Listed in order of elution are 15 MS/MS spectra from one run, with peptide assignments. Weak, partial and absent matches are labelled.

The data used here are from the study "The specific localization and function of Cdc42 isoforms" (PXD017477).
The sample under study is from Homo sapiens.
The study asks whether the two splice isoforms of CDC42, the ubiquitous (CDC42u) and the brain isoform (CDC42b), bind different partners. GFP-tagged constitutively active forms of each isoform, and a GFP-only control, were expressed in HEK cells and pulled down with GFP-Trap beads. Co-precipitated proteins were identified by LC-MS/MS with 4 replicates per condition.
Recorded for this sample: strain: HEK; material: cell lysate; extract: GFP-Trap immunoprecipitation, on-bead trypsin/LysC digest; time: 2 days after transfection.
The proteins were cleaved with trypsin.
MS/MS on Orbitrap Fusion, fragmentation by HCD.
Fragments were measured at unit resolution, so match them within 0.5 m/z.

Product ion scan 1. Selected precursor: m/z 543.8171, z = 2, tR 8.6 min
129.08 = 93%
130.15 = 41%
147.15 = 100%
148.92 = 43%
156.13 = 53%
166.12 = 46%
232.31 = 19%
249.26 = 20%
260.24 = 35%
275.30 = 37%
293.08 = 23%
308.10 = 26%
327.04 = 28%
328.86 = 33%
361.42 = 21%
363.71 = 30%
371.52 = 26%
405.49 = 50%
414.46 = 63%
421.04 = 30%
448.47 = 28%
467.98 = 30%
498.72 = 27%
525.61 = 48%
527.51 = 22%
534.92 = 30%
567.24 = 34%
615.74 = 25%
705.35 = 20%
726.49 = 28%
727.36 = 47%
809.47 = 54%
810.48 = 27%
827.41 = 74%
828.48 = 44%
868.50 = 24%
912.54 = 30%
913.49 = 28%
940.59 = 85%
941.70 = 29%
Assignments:
147.15	y1+ +K
260.24	y2+ +L
827.41	b7+
940.59	b8+ +L
129.08	y1-H2O+
809.47	b7-H2O+
534.92	precursor-H2O++
828.48	b7+ iso1
941.70	b8+ iso1
Likeliest peptide: QERVEKGLK
Assignment confidence: 50%
Alternatives: KLERGQDIK (confidence 10%)
Precursor neutral mass: 1085.620 Da

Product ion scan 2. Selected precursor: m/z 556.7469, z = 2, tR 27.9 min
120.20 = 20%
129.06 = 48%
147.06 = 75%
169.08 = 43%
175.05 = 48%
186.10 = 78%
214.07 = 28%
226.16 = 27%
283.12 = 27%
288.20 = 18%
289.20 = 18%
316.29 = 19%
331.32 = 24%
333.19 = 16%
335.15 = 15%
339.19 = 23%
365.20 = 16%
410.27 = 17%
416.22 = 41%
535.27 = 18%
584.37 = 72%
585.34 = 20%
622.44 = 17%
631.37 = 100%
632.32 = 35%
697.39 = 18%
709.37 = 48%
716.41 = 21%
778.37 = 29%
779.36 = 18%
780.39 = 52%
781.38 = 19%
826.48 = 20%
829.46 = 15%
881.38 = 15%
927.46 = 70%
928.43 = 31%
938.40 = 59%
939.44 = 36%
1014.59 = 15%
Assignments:
289.20	y3+ +AAK
631.37	y6+ +PNM
316.29	y6++
778.37	y7+ +F
881.38	y8+ +C
938.40	y9+ +G
175.05	b2+ +SS
335.15	b4+ +GC
129.06	y1-H2O+
214.07	b3-H2O+
147.06	y1+ or a2+
120.20	imm. F
632.32	y6+ iso1
779.36	y7+ iso1
939.44	y9+ iso1
Likeliest peptide: SSGCFPNMAAK
Assignment confidence: 90%
Precursor neutral mass: 1111.479 Da

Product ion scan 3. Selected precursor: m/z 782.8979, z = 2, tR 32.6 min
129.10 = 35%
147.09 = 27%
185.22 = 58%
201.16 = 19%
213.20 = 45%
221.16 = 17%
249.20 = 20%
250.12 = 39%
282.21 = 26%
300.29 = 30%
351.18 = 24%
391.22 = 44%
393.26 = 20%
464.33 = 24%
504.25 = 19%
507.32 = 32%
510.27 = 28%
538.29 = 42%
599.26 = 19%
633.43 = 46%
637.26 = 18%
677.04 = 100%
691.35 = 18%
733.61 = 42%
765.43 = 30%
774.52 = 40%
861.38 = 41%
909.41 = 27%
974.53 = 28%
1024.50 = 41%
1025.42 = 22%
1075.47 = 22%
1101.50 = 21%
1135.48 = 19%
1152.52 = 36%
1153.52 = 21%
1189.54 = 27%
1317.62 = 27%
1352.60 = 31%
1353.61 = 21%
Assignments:
147.09	y1+ +K
250.12	y2+ +C
351.18	y3+ +T
464.33	y4+ +L
391.22	y7++ +SDD
909.41	y8+ +K
1024.50	y9+ +D
1152.52	y10+ +Q
633.43	y11++ +L
1352.60	y12+ +S
677.04	y12++
733.61	y13++ +L
213.20	b2+ +VL
300.29	b3+ +S
1101.50	b10+
129.10	y1-H2O+
1135.48	y10-NH3+
282.21	b3-H2O+
185.22	a2+
1025.42	y9+ iso1
1153.52	y10+ iso1
1353.61	y12+ iso1
Likeliest peptide: VLSLQDKSDDLTCK
Assignment confidence: 90%
Precursor neutral mass: 1563.781 Da

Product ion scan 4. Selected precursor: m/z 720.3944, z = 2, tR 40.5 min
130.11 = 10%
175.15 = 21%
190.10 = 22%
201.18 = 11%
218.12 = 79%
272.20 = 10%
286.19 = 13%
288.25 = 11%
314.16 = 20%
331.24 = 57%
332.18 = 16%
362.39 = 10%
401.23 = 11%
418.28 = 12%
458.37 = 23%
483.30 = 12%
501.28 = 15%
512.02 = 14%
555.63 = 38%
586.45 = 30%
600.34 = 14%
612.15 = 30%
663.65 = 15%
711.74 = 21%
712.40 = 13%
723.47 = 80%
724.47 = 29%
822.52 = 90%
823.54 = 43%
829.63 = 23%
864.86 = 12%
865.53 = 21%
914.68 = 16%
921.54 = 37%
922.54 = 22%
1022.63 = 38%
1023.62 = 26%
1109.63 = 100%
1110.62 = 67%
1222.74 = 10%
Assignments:
175.15	y1+ +R
288.25	y2+ +I
458.37	y4+ +GL
586.45	y5+ +Q
723.47	y6+ +H
362.39	y6++
822.52	y7+ +V
921.54	y8+ +V
1022.63	y9+ +T
512.02	y9++
1109.63	y10+ +S
555.63	y10++
1222.74	y11+ +I
612.15	y11++
663.65	y12++ +C
218.12	b2+ +NC
331.24	b3+ +I
418.28	b4+ +S
201.18	b2-NH3+
314.16	b3-NH3+
501.28	b5-H2O+
600.34	b6-H2O+
190.10	a2+
401.23	b4-NH3+ or y3+
711.74	precursor-H2O++
724.47	y6+ iso1
823.54	y7+ iso1
922.54	y8+ iso1
1023.62	y9+ iso1
1110.62	y10+ iso1
Likeliest peptide: NCISTVVHQGLIR
Assignment confidence: 90%
Precursor neutral mass: 1438.774 Da

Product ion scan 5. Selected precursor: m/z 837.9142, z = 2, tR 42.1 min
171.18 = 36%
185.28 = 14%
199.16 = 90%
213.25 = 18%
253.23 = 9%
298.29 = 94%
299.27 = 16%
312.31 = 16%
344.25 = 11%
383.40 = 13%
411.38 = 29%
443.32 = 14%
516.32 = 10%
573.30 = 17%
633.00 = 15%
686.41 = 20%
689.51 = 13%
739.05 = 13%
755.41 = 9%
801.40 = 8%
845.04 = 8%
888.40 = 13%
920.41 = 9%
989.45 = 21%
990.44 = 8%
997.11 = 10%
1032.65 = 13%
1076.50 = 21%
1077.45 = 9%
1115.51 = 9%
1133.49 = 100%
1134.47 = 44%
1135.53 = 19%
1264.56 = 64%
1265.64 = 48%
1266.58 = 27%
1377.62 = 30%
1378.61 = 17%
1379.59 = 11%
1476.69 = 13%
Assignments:
516.32	y4+
573.30	y5+ +G
801.40	y7+ +DL
888.40	y8+ +S
989.45	y9+ +T
1076.50	y10+ +S
1133.49	y11+ +G
1264.56	y12+ +M
633.00	y12++
1377.62	y13+ +L
689.51	y13++
1476.69	y14+ +V
739.05	y14++
199.16	b2+ +VV
298.29	b3+ +V
411.38	b4+ +L
1115.51	y11-H2O+
171.18	a2+
383.40	a4+
686.41	b7+ or y6+
990.44	y9+ iso1
1077.45	y10+ iso1
1134.47	y11+ iso1
1265.64	y12+ iso1
1378.61	y13+ iso1
Likeliest peptide: VVVLMGSTSDLGHCEK
Assignment confidence: 90%
Precursor neutral mass: 1673.814 Da

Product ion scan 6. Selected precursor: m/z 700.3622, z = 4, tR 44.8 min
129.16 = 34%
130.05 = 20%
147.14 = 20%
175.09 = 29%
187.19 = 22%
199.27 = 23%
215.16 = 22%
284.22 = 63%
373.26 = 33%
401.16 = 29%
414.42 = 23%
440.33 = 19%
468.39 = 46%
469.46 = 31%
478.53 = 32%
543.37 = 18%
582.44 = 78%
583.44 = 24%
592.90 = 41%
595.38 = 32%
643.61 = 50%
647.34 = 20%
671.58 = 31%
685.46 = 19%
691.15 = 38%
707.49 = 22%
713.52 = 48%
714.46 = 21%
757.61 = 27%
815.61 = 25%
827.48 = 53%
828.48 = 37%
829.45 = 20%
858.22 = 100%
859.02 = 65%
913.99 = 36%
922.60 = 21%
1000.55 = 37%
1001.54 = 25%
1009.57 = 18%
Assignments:
147.14	y1+ +K
284.22	y2+ +H
595.38	y5+ +PVD
1000.55	y9+
671.58	y12++ +DLL
757.61	y14++ +TA
922.60	y17++ +QSD
468.39	b4+
582.44	b5+ +N
713.52	b6+ +M
827.48	b7+ +N
414.42	b7++
478.53	b8++ +Q
643.61	b11++ +QSD
129.16	y1-H2O+
440.33	a4+
583.44	b5+ iso1
714.46	b6+ iso1
1001.54	y9+ iso1
Likeliest peptide: LRVVNMNQQSDTADLLGGYKPVDHK
Assignment confidence: 99%
Modifications: none
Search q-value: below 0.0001
Precursor neutral mass: 2797.420 Da

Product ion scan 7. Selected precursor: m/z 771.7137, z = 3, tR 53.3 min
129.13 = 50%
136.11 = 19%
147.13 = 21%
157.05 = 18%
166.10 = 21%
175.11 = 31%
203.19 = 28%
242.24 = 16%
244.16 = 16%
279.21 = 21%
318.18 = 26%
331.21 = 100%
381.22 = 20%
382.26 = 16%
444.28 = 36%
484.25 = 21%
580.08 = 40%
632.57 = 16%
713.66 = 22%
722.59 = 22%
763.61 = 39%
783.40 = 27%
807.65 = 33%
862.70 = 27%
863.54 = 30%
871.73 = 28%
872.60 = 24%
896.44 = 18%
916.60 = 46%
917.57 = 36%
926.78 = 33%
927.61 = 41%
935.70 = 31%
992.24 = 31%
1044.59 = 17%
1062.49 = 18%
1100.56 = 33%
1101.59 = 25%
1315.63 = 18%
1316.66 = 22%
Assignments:
147.13	y1+ +K
783.40	y6+
896.44	y7+ +I
1100.56	y9+ +GF
1315.63	y11+ +SQ
722.59	y12++ +Q
807.65	y14++ +AV
871.73	y15++ +Q
935.70	y16++ +Q
992.24	y17++ +L
203.19	b2+ +SD
331.21	b3+ +Q
166.10	b3++
444.28	b4+ +L
129.13	y1-H2O+
713.66	y12-H2O++
862.70	y15-H2O++
175.11	a2+
136.11	imm. Y
1101.59	y9+ iso1
Likeliest peptide: SDQLQQAVQSQGFINYCQKK
Assignment confidence: 90%
Precursor neutral mass: 2312.119 Da

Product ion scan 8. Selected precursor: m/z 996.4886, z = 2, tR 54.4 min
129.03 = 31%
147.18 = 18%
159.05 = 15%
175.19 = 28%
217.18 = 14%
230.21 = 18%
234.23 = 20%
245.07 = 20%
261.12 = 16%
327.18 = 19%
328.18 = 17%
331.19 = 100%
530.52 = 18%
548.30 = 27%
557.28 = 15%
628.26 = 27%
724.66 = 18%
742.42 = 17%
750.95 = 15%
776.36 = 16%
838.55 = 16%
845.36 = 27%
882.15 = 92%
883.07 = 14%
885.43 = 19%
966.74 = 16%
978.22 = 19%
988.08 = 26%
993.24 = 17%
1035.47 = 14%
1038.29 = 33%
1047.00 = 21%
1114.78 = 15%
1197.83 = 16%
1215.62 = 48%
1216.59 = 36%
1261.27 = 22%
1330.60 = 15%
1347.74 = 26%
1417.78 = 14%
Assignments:
147.18	y1+ +K
234.23	y2+ +S
331.19	y3+ +P
628.26	y6+ +PSL
742.42	y7+ +N
1215.62	y11+
1330.60	y12+ +D
1417.78	y13+ +S
882.15	y16++ +PFT
230.21	b2+ +ND
327.18	b3+ +P
129.03	y1-H2O+
217.18	y2-NH3+
750.95	y14-H2O++
557.28	b5-H2O+
1347.74	b12-NH3+
1216.59	y11+ iso1
Likeliest peptide: NDPFTSDPFTKNPSLPSK
Assignment confidence: 99%
Modifications: none
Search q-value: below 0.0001
Precursor neutral mass: 1990.963 Da

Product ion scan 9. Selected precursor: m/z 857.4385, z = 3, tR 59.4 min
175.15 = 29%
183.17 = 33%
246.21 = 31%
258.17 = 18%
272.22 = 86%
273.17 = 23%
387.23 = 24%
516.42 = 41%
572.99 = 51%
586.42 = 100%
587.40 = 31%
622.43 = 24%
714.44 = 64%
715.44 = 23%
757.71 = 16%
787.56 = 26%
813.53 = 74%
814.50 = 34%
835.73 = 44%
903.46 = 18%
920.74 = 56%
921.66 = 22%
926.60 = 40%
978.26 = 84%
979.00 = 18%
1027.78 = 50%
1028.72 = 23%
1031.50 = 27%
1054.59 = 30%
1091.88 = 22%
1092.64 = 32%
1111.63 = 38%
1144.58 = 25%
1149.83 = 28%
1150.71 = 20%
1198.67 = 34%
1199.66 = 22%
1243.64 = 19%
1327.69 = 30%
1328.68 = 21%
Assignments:
1243.64	y11+
622.43	y11++
1149.83	y20++
516.42	b5+
1198.67	b11+
1327.69	b12+ +E
978.26	b18++
258.17	y2-NH3+
813.53	b15-H2O++
1199.66	b11+ iso1
1328.68	b12+ iso1
Likeliest peptide: SQGQDLQEQLAEGCRLAQQLVQK
Assignment confidence: 90%
Precursor neutral mass: 2569.294 Da

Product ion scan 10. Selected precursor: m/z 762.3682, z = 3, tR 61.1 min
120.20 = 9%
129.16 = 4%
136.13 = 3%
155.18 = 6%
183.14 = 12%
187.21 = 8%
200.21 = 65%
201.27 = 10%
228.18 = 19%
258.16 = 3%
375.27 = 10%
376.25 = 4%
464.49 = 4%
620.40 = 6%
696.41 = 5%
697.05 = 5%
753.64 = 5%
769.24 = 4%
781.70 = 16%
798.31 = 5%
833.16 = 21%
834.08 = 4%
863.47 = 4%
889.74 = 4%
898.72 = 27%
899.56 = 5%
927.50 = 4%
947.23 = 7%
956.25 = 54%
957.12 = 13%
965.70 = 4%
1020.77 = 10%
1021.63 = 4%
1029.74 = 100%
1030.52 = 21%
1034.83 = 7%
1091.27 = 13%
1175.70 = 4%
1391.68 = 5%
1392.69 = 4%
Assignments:
620.40	y5+
863.47	y7+ +KD
1175.70	y10+ +AQL
1391.68	y12+ +SE
781.70	y14++ +GI
833.16	y15++ +C
898.72	y16++ +M
956.25	y17++ +D
1029.74	y18++ +F
228.18	b2+ +NL
375.27	b3+ +F
129.16	y1-H2O+
947.23	y17-H2O++
1020.77	y18-H2O++
200.21	a2+
120.20	imm. F
1392.69	y12+ iso1
Likeliest peptide: NLFDMCGISEAQLKDRETSK
Assignment confidence: 90%
Precursor neutral mass: 2284.083 Da

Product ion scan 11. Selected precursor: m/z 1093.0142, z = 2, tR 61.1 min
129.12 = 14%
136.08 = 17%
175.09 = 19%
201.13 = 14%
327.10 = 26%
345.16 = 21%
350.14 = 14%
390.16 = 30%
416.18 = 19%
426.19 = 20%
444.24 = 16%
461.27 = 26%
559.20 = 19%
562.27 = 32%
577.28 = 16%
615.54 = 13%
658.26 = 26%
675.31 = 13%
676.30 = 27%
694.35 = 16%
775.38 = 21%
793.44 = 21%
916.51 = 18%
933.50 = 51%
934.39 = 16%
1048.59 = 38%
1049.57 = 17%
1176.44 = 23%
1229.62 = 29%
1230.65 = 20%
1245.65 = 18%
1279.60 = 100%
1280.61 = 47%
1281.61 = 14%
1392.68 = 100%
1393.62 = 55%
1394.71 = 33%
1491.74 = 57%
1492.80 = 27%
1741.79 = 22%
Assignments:
175.09	y1+ +R
390.16	y3+ +SQ
461.27	y4+ +A
562.27	y5+ +T
675.31	y6+ +L
933.50	y9+ +GSN
1048.59	y10+ +D
1176.44	y11+ +Q
1279.60	y12+ +C
1392.68	y13+ +I
1491.74	y14+ +V
1741.79	y16+ +SY
129.12	b2+ +AG
345.16	b4+ +DT
444.24	b5+ +V
694.35	b7+ +SY
793.44	b8+ +V
916.51	y9-NH3+
327.10	b4-H2O+
426.19	b5-H2O+
676.30	b7-H2O+
775.38	b8-H2O+
416.18	a5+
136.08	imm. Y
934.39	y9+ iso1
1049.57	y10+ iso1
1280.61	y12+ iso1
1393.62	y13+ iso1
1492.80	y14+ iso1
Likeliest peptide: AGDTVSYVICQDGSNLTASQR
Assignment confidence: 90%
Precursor neutral mass: 2184.014 Da

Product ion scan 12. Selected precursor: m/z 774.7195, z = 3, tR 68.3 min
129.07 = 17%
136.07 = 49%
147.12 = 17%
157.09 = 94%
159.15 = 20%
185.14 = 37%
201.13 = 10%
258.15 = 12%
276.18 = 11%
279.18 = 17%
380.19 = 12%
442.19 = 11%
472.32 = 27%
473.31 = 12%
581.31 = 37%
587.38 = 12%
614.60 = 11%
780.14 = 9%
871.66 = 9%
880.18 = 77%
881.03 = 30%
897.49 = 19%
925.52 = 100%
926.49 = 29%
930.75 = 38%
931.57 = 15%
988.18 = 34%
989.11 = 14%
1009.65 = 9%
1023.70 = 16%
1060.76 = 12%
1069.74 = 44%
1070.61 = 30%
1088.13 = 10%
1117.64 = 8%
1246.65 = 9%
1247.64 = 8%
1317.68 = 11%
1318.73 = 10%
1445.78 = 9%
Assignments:
147.12	y1+ +K
587.38	y5+
1117.64	y9+
1246.65	y10+ +E
1317.68	y11+ +A
1445.78	y12+ +Q
780.14	y13++ +I
880.18	y15++ +PC
930.75	y16++ +T
988.18	y17++ +D
1069.74	y18++ +Y
185.14	b2+ +AI
129.07	y1-H2O+
442.19	y4-NH3+
1060.76	y18-H2O++
157.09	a2+
136.07	imm. Y
159.15	imm. W
1247.64	y10+ iso1
1318.73	y11+ iso1
Likeliest peptide: AIYDTPCIQAESEKWQQALK
Assignment confidence: 90%
Precursor neutral mass: 2321.137 Da

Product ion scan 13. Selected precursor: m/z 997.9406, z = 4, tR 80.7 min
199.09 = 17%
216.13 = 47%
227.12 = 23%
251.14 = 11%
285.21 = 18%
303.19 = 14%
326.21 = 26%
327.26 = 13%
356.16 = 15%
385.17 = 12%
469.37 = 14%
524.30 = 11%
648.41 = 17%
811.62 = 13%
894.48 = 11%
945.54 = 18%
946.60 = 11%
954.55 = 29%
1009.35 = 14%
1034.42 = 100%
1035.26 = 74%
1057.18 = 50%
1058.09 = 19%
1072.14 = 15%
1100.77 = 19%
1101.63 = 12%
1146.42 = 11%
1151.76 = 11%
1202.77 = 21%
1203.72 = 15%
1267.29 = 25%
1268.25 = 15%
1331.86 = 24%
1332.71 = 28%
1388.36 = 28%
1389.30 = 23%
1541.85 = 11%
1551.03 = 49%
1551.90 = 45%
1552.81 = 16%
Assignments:
648.41	y5+
894.48	y7+ +MD
1009.35	y8+ +D
1146.42	y9+ +H
1332.71	y11+ +SV
1057.18	y19++
1100.77	y20++ +S
1202.77	y22++ +CT
1267.29	y23++ +E
1331.86	y24++ +E
1388.36	y25++ +L
1551.03	y28++ +PEV
1034.42	y28+++
216.13	b2+ +SQ
303.19	b3+ +S
1541.85	y28-H2O++
199.09	b2-NH3+
285.21	b3-H2O+
356.16	b4-H2O+
Likeliest peptide: SQSASVESIPEVLEECTSPADHSDSASVHDMDYVNPR
Assignment confidence: 90%
Precursor neutral mass: 3987.733 Da

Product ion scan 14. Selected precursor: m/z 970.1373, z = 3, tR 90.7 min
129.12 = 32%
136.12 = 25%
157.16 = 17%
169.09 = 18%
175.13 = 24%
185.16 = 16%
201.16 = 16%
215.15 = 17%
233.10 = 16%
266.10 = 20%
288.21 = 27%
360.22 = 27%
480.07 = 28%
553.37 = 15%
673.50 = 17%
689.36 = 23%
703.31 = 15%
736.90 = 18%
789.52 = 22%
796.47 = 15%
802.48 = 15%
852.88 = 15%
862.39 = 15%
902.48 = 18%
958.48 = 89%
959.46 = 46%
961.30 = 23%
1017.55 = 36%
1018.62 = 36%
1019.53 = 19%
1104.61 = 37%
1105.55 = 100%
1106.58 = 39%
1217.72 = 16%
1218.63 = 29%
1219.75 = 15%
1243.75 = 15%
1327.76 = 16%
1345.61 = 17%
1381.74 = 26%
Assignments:
175.13	y1+ +R
288.21	y2+ +L
689.36	y7+
958.48	y10+ +PTA
1105.55	y11+ +F
553.37	y11++
1345.61	b12+
673.50	b12++
852.88	b15++ +TEE
902.48	b16++ +V
157.16	y1-H2O+
201.16	a2+
959.46	y10+ iso1
1106.58	y11+ iso1
Likeliest peptide: DLLNRVDSDTLCTEEVFPTAGAGTDLR
Assignment confidence: 90%
Precursor neutral mass: 2907.390 Da

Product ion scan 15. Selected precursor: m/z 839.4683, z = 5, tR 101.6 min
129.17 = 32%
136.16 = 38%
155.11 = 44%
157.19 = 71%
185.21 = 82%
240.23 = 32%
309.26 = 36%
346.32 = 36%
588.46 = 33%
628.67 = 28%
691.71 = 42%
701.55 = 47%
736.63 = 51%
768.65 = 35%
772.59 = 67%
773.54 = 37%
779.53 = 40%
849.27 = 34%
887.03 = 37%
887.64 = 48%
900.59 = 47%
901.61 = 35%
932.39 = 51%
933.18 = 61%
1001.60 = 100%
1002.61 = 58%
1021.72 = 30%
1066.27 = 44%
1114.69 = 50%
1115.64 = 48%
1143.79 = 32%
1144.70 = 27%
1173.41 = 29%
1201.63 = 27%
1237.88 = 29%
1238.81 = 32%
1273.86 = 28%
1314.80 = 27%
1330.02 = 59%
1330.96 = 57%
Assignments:
346.32	y4+
588.46	y6+ +LE
701.55	y7+ +L
772.59	y8+ +A
900.59	y9+ +Q
1001.60	y10+ +T
1114.69	y11+ +L
691.71	y14++ +PGI
768.65	y16++ +PG
185.21	b2+ +LA
849.27	b23+++
1330.02	b24++ +N
887.03	b24+++
129.17	y1-H2O+
157.19	a2+
1273.86	a12+
1021.72	b29-NH3+++ or b29-H2O+++
136.16	imm. Y
773.54	y8+ iso1
1002.61	y10+ iso1
Likeliest peptide: LAETLAQIYLGKPSRPPHLLLECNPGPGILTQALLEAGAK
Assignment confidence: 90%
Precursor neutral mass: 4192.305 Da